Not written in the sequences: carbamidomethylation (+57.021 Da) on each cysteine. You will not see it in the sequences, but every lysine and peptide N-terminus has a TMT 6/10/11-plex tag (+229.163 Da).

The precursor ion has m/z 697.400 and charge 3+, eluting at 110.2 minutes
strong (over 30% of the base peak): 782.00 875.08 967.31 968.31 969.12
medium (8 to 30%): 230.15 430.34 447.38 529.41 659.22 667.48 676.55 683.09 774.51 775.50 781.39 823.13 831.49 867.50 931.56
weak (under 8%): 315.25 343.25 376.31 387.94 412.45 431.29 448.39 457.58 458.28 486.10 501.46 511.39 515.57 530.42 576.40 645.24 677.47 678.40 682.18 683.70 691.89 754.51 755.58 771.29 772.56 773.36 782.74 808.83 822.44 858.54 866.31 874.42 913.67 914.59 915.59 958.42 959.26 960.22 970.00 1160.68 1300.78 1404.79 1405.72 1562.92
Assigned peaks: 376.31: y(1); 447.38: y(2); 576.40: y(3); 774.51: y(5); 781.39: y(11)++; 874.42: y(13)++; 343.25: b(1); 430.34: b(2); 529.41: b(3); 754.51: b(5); 914.59: b(6); 1160.68: b(8); 659.22: b(9)++; 913.67: y(6)-NH3; 772.56: y(11)-H2O++; 511.39: b(3)-H2O; 315.25: a(1); 501.46: a(3); 431.29: b(2) iso1; 448.39: y(2) iso1; 530.42: b(3) iso1; 755.58: b(5) iso1; 775.50: y(5) iso1; 915.59: b(6) iso1
Sequences that fit:
#1 LSVPQCFVRPTEAK - very high
Modifications: only the fixed ones | Calculated mass: 2089.1760 Da | Intensity explained: 27% | Cleavages seen: 10 of 13 | Protein: ATP-dependent RNA helicase DHX15 (DHX15, O43143) | Protein positions: 594-607 | Taxon: Homo sapiens | Neutral mass: 2089.178 Da | Termini: one end was not made by the enzyme

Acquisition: Organism: Homo sapiens. Conditions of this sample: run type: fraction series; strain: Jurkat; material: cells; health: T-cell acute lymphoblastic leukemia cell line; time: 4 hours; tmt channels: vehicle (DMSO) x3, ALV1 1 µM, ALV2 1 µM; fraction: 15. Enzymatic digestion was performed using trypsin. For these measurements the instrument was Orbitrap Fusion Lumos and fragmentation was done by CID. MS2 resolution: low (0.5 m/z tolerance).